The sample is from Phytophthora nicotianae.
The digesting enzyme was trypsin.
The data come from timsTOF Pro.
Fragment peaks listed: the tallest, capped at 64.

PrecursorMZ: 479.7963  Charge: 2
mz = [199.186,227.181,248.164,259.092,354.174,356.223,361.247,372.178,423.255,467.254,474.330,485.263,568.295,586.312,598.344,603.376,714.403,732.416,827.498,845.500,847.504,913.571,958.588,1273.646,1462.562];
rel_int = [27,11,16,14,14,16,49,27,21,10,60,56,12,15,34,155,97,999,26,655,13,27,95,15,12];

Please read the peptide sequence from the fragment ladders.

The precursor is at m/z 479.7963, its charge is 2+, and its neutral mass is 957.578 Da.

y ladder, read from the C-terminal end, beginning with water plus a proton (19.018):
y2 248.164: +229.146 = tentatively K + T, order unknown
y3 361.247: +113.083 = L/I
y4 474.330: +113.083 = L/I
y5 603.376: +129.046 = E
y6 732.416: +129.040 = E
y7 845.500: +113.084 = L/I
From the final y ion to the full peptide (MH+): 113.09 = L/I

b fragments, read from the N-terminus, starting with one proton (1.007):
b2 227.181: +226.174 = a mass that would fit L/I + L/I
b3 356.223: +129.042 = E
b4 485.263: +129.040 = E
b5 598.344: +113.081 = L/I
Last b ion to MH+ minus water: 342.23 = unidentified residues

Putting the steps together: LLEELL<229.146>. This is not a full sequence. Each L may be isoleucine.

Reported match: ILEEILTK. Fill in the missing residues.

TK accounts for the 229.146 gap (calc. 229.143).
The whole peptide comes to 957.575 Da, against 957.578 measured.

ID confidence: firm, 99%
Peak identities:
248.164  y2
361.247  y3
474.330  y4
603.376  y5
732.416  y6
845.500  y7
423.255  y7++
227.181  b2
356.223  b3
485.263  b4
598.344  b5
714.403  y6-H2O
827.498  y7-H2O
467.254  b4-H2O
958.588  p
259.092  int. EE
372.178  int. LEE